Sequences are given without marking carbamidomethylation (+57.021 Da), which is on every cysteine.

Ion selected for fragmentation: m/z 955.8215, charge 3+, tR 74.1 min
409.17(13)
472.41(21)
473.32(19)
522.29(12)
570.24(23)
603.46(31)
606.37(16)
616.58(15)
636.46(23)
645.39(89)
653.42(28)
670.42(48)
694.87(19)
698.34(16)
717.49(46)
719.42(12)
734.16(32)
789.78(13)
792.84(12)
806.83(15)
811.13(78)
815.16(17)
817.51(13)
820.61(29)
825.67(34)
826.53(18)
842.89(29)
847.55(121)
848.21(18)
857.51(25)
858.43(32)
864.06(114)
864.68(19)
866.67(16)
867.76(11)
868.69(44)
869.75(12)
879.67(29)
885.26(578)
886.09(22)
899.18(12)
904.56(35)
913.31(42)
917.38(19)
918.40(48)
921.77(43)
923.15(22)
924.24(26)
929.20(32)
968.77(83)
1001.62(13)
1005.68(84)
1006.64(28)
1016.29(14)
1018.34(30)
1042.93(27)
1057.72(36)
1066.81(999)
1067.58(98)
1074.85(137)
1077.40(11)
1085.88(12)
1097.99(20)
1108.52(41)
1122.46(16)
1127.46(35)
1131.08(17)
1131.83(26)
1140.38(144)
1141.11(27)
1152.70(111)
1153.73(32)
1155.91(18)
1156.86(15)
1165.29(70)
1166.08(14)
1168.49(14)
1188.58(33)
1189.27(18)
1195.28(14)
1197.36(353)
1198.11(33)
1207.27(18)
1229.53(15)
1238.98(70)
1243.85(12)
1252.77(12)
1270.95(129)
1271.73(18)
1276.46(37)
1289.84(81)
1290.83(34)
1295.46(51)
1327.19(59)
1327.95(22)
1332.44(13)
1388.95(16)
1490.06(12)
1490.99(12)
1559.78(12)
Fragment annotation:
y4 472.41
y5 +M 603.46
y8 +STL 904.56
y9 +T 1005.68
y10 +F 1152.70
y11++ +H 645.39
y14++ +MTV 811.13
y15++ +D 868.69
y17++ +AE 968.77
y18++ +V 1018.34
y19++ +P 1066.81
y20++ +M[Oxidation] 1140.38
y21++ +N 1197.36
y22++ +M[Oxidation] 1270.95
y22+++ 847.55
y23++ +L 1327.19
y23+++ 885.26
b15++ 857.51
b6-NH3 717.49
y11 or b23++ 1289.84
y9 M+1 1006.64
y10 M+1 1153.73
Call: LVLM[Oxidation]NM[Oxidation]PVAEDMTVHFTSTLMALIR, probability 0.99
Modifications: oxidation on M4 and oxidation on M6 | Monoisotopic mass: 2864.4309 Da | Explained intensity: 61% | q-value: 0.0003 | Residues whose order the peaks leave open: L1-V2, A9-E10, M12-V14, S18-L20, A22-R25

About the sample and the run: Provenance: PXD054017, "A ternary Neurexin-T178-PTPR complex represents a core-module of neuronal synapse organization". The study's record names Mus musculus and Rattus norvegicus. Sample conditions: material: brain membrane fraction; treatment: affinity purification with anti-CAC1E; method: Orbitrap Elite, CID top10. Enzymatic digestion was performed using trypsin. Fragmentation used: CID. Low-resolution MS/MS; allow 0.5 m/z on fragment masses.